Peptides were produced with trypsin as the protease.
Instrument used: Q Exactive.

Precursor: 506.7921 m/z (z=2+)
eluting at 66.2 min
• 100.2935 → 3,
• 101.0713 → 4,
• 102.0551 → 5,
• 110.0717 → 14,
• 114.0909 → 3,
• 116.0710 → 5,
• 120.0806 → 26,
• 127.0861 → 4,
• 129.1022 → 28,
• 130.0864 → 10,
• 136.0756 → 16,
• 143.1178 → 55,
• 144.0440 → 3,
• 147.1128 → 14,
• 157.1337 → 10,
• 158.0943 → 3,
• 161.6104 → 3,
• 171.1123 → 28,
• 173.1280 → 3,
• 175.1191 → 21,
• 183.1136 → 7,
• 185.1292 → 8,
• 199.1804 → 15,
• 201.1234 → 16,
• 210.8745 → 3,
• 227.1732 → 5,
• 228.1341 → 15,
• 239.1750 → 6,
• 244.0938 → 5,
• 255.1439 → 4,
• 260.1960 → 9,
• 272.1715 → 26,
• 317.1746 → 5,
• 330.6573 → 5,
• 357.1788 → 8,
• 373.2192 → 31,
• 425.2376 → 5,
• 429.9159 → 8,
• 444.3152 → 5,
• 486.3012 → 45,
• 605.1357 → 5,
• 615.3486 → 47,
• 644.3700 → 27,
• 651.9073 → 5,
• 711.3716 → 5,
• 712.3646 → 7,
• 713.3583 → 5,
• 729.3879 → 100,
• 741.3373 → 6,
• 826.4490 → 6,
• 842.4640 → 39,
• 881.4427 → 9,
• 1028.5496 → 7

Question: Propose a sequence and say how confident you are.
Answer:
#1 GLLNELTPR (secure)

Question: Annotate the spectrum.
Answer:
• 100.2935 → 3 unassigned,
• 101.0713 → 4 unassigned,
• 102.0551 → 5 imm. E,
• 110.0717 → 14 unassigned,
• 114.0909 → 3 unassigned,
• 116.0710 → 5 unassigned,
• 120.0806 → 26 unassigned,
• 127.0861 → 4 unassigned,
• 129.1022 → 28 unassigned,
• 130.0864 → 10 unassigned,
• 136.0756 → 16 unassigned,
• 143.1178 → 55 a2,
• 144.0440 → 3 unassigned,
• 147.1128 → 14 unassigned,
• 157.1337 → 10 unassigned,
• 158.0943 → 3 y1-NH3,
• 161.6104 → 3 unassigned,
• 171.1123 → 28 b2,
• 173.1280 → 3 unassigned,
• 175.1191 → 21 y1,
• 183.1136 → 7 unassigned,
• 185.1292 → 8 unassigned,
• 199.1804 → 15 int(LL-CO),
• 201.1234 → 16 unassigned,
• 210.8745 → 3 unassigned,
• 227.1732 → 5 int(LL),
• 228.1341 → 15 int(LN),
• 239.1750 → 6 unassigned,
• 244.0938 → 5 int(NE),
• 255.1439 → 4 y2-NH3,
• 260.1960 → 9 unassigned,
• 272.1715 → 26 y2,
• 317.1746 → 5 unassigned,
• 330.6573 → 5 unassigned,
• 357.1788 → 8 int(LNE),
• 373.2192 → 31 y3,
• 425.2376 → 5 unassigned,
• 429.9159 → 8 unassigned,
• 444.3152 → 5 unassigned,
• 486.3012 → 45 y4,
• 605.1357 → 5 unassigned,
• 615.3486 → 47 y5,
• 644.3700 → 27 unassigned,
• 651.9073 → 5 unassigned,
• 711.3716 → 5 y6-H2O,
• 712.3646 → 7 y6-NH3,
• 713.3583 → 5 unassigned,
• 729.3879 → 100 y6,
• 741.3373 → 6 unassigned,
• 826.4490 → 6 unassigned,
• 842.4640 → 39 y7,
• 881.4427 → 9 unassigned,
• 1028.5496 → 7 unassigned